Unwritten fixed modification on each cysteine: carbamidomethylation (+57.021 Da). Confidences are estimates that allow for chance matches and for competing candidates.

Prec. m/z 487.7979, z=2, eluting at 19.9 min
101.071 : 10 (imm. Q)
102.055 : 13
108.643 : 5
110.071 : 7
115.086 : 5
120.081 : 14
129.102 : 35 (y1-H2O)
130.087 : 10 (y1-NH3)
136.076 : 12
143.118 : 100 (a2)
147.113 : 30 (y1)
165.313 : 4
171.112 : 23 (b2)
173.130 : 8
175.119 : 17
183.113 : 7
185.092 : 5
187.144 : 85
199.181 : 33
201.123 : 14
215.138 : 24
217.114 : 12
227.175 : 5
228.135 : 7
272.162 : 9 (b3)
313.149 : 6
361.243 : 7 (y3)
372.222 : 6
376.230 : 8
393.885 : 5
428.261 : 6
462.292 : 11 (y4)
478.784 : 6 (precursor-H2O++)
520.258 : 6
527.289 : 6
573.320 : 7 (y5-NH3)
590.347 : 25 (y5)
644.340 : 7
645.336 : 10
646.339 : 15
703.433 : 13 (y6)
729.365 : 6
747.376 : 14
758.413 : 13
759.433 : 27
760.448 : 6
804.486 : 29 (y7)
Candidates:
1. GITIQTTLK | confident
Elemental formula: C43H79N11O14 | Error: +0.5 ppm | Bond coverage: 6 of 8 | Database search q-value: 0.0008

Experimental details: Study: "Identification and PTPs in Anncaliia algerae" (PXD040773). Sample origin: Anncaliia algerae. Recorded for this sample: material: purified polar tubes from germinated spores; extract: total extract: 2.5% SDS with 100 mM DTT. Digestion of the proteins employed trypsin. MS instrument: Q Exactive HF | fragmentation: HCD.